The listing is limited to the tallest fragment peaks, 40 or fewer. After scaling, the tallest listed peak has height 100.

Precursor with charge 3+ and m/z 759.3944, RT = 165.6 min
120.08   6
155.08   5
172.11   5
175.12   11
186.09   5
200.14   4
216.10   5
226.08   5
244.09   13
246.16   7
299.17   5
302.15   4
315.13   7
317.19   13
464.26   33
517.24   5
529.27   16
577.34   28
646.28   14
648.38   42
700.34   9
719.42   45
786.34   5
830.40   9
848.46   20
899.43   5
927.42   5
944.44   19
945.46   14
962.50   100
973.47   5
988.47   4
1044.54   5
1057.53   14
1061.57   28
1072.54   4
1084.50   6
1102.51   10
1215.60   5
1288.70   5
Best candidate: unknown
Neutral mass: 2275.161 Da

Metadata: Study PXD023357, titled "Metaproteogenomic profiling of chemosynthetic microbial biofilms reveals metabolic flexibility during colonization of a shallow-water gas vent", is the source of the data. Conditions of this sample: organism: microbial mat metagenome (Epsilon- and Gammaproteobacteria); material: filamentous microbial biofilm; setting: shallow-water marine gas vent, about 3 m depth; extract: total protein, Laemmli buffer and urea, in-gel trypsin digest; method: label-free nanoLC-MS/MS, C18, Q Exactive HF, data-dependent acquisition. Protein digestion was performed with trypsin.